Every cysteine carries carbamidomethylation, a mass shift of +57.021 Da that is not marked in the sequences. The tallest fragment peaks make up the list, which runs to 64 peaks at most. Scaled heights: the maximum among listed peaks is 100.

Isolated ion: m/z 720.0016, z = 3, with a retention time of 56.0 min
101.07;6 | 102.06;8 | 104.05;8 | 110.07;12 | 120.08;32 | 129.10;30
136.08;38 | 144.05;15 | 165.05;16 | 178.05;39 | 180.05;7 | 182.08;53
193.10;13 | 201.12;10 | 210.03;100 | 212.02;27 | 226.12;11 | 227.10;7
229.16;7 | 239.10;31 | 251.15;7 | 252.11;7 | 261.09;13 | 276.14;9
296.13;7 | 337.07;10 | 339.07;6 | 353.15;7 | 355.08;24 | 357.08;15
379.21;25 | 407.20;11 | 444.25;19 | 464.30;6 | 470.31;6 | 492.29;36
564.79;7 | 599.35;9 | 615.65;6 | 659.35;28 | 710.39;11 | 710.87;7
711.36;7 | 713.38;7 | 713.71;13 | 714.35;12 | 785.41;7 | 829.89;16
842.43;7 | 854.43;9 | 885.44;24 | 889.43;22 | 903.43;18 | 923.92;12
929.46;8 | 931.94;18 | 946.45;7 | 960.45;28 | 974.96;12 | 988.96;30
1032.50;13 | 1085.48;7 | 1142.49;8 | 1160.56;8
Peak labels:
182.08: y1 +Y
239.10: y2 +G
296.13: y3 +G
353.15: y4 +G
1085.48: y13
1142.49: y14 +G
470.31: b4
599.35: b5 +E
785.41: b7 +GE
842.43: b8 +G
929.46: b9 +S
829.89: b19^2
903.43: b20^2 +F
931.94: b21^2 +G
960.45: b22^2 +G
988.96: b23^2 +G
102.06: immonium E
120.08: immonium F
136.08: immonium Y
Leading candidate: RSLLEGEGSSGGGGRGGGSFGGGY (99%)
Modified residues: none
Formula: C88H136N30O34
Intensity explained: 32%
Cleavages seen: 12 of 23
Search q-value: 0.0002
Source protein: Keratin, type I cytoskeletal 10 (KRT10, P13645)
Protein positions: 450-473
Taxon: Homo sapiens
Observed mass: 2156.983 Da

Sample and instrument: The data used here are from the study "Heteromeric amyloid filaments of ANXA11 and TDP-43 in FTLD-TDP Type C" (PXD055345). Taxon: Homo sapiens. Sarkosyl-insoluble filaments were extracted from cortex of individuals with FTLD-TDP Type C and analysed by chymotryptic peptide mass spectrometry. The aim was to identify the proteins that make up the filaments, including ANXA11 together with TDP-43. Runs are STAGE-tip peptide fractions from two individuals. Cleaved with chymotrypsin. The spectra come from Q Exactive Plus, and fragmentation was by HCD.